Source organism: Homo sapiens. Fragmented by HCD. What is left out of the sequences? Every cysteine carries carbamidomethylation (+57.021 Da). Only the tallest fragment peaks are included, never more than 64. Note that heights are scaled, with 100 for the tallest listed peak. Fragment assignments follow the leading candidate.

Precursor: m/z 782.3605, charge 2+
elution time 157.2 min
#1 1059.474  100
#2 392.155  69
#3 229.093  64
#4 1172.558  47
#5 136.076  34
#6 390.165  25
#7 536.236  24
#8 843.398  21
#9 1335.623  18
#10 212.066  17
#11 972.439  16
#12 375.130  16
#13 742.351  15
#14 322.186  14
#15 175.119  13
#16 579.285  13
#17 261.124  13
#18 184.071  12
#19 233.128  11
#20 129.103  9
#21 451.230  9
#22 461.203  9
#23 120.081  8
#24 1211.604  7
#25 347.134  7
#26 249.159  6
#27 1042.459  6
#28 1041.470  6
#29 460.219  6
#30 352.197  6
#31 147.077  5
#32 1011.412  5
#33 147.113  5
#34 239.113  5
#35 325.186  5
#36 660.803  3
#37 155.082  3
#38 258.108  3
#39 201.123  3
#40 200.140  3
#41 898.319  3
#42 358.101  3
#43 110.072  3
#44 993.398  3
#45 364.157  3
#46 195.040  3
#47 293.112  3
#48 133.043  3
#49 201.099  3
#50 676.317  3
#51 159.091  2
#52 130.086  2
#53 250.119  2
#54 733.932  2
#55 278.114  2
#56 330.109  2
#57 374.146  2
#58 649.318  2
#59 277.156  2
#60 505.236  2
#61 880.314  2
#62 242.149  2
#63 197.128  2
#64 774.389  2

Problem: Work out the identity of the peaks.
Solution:
175.119,y1 +R
322.186,y2 +F
451.230,y3 +E
579.285,y4 +Q
742.351,y5 +Y
843.398,y6 +T
972.439,y7 +E
1059.474,y8 +S
1172.558,y9 +L
1335.623,y10 +Y
229.093,b2 +NN
392.155,b3 +Y
505.236,b4 +L
1041.470,y8-H2O
212.066,b2-NH3
374.146,b3-H2O
375.130,b3-NH3
201.099,a2
364.157,a3
201.123,internal LS
249.159,internal YL-CO
250.119,internal NY-CO
258.108,internal QE
277.156,internal YL
278.114,internal NY
120.081,immonium F
136.076,immonium Y

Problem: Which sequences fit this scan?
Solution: NNYLSETYQEFR (prob. 99%)